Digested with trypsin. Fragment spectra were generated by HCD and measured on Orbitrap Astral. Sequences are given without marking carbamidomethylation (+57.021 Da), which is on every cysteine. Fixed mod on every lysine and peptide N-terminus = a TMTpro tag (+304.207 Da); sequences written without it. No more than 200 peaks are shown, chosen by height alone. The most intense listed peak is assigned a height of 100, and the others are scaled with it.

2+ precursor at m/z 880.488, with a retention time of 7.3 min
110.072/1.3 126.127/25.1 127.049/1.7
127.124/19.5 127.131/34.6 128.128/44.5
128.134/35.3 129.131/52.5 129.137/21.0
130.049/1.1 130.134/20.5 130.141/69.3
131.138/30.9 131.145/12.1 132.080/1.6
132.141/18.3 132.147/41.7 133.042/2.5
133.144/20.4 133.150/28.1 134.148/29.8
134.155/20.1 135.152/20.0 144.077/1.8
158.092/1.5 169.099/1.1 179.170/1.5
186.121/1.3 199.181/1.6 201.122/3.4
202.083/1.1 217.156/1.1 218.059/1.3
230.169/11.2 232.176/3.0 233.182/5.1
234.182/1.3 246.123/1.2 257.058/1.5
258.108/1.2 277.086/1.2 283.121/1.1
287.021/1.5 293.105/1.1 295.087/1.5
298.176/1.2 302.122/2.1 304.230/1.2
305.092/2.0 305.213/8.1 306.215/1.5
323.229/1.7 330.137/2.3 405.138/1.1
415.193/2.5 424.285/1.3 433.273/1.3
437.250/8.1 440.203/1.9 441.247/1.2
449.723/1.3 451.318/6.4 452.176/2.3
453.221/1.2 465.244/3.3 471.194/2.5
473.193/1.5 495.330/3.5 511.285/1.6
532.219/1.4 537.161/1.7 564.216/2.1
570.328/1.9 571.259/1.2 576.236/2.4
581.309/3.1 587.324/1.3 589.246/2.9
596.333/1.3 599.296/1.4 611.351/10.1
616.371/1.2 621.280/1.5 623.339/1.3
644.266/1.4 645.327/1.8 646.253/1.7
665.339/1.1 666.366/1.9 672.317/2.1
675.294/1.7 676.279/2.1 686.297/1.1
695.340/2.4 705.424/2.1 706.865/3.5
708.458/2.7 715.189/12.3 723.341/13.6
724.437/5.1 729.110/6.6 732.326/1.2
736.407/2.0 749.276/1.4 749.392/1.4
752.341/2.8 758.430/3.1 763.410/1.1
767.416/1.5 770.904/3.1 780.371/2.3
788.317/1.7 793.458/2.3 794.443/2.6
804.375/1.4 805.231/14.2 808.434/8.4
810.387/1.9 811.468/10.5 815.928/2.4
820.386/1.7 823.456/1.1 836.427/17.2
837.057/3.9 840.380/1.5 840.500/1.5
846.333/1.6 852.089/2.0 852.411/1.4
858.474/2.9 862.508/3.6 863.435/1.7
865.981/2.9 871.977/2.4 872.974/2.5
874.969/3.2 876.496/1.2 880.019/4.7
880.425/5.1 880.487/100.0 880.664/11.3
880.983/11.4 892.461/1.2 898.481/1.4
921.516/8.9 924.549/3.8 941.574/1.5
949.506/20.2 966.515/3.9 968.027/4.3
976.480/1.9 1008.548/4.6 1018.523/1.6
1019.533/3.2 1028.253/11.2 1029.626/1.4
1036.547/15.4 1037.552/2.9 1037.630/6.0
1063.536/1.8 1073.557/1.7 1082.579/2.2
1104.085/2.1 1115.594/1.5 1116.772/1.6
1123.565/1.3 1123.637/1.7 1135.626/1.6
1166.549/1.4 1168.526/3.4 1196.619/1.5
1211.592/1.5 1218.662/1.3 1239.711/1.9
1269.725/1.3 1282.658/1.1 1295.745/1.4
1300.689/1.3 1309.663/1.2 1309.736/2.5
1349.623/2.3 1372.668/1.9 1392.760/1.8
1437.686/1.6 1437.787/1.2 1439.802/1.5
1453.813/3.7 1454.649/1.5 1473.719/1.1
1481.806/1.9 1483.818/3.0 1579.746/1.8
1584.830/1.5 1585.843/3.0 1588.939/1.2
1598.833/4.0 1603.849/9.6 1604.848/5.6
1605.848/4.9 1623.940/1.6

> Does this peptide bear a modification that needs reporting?
No, none to report.

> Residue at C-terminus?
The residue is lysine (K).

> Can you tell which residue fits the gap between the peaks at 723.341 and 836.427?
Here the gap is 113.086, a match for leucine or isoleucine (L/I) with its residue mass of 113.084.

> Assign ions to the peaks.
451.318 -> y1, 611.351 -> y2, 724.437 -> y3, 811.468 -> y4, 924.549 -> y5, 1037.630 -> y6, 1295.745 -> y9, 465.244 -> b1, 723.341 -> b4, 836.427 -> b5, 949.506 -> b6, 1036.547 -> b7, 1309.663 -> b9, 793.458 -> y4-H2O, 794.443 -> y4-NH3, 1018.523 -> b7-H2O, 1019.533 -> b7-NH3, 437.250 -> a1, 581.309 -> a3, 808.434 -> a5, 921.516 -> a6, 1008.548 -> a7, 871.977 -> prec-NH3 2+, 880.487 -> prec 2+, 133.042 -> C(cam) immonium, 305.213 -> whole tag, 126.127 -> tag reporter, 127.124 -> tag reporter, 127.131 -> tag reporter, 128.128 -> tag reporter, 128.134 -> tag reporter, 129.131 -> tag reporter, 129.137 -> tag reporter, 130.134 -> tag reporter, 130.141 -> tag reporter, 131.138 -> tag reporter, 131.145 -> tag reporter, 132.141 -> tag reporter, 132.147 -> tag reporter, 133.144 -> tag reporter, 133.150 -> tag reporter, 134.148 -> tag reporter, 134.155 -> tag reporter, 135.152 -> tag reporter, 306.215 -> whole tag iso1, 880.983 -> prec 2+ iso1, 1037.552 -> b7 iso1

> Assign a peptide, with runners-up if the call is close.
CGSNLLSICK
Confidence in the match: 0.99
Close rivals: nothing close

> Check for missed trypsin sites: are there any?
No site was missed.

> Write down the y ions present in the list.
y1, y2, y3, y4, y5, y6 and y9.